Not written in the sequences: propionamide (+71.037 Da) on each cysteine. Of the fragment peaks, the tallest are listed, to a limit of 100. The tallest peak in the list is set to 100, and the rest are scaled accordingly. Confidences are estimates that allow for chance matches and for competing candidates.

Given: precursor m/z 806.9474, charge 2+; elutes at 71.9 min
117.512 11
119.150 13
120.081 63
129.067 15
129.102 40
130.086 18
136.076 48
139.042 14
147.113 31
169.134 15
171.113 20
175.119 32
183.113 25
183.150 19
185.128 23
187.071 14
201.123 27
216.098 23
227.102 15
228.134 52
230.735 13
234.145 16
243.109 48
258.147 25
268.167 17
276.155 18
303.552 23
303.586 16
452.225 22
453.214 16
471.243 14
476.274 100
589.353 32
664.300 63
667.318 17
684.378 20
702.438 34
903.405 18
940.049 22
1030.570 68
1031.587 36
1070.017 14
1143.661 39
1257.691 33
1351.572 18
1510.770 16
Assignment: LNQNLNDVLISLEK (confident)
PTMs: none; Precursor mass error: -1.8 ppm; Backbone bonds with an ion: 8 of 13; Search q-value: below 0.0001; Organism: Bos taurus; Measured neutral mass: 1611.880 Da; Order taken from the database: L1-N2, Q3-N4, N6-V8, S11-L12
Fragment assignments: 129.102 = y(1)-H2O, 130.086 = y(1)-NH3, 147.113 = y(1), 228.134 = b(2), 258.147 = y(2)-H2O, 276.155 = y(2), 452.225 = b(4)-H2O, 453.214 = b(4)-NH3, 476.274 = y(4), 589.353 = y(5), 684.378 = y(12)-H2O^2, 702.438 = y(6), 1030.570 = y(9), 1143.661 = y(10)

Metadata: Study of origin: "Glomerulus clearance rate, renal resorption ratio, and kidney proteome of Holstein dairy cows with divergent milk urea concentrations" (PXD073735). The sample was obtained from Bos taurus. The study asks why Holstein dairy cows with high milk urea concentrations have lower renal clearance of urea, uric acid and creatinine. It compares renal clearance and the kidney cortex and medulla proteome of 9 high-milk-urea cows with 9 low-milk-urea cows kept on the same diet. Recorded for this sample: strain: German Holstein; material: kidney cortex and medulla; medium: total mixed ration, 15% crude protein. The proteins had been digested by trypsin. Tandem mass spectra were obtained on Q Exactive HF.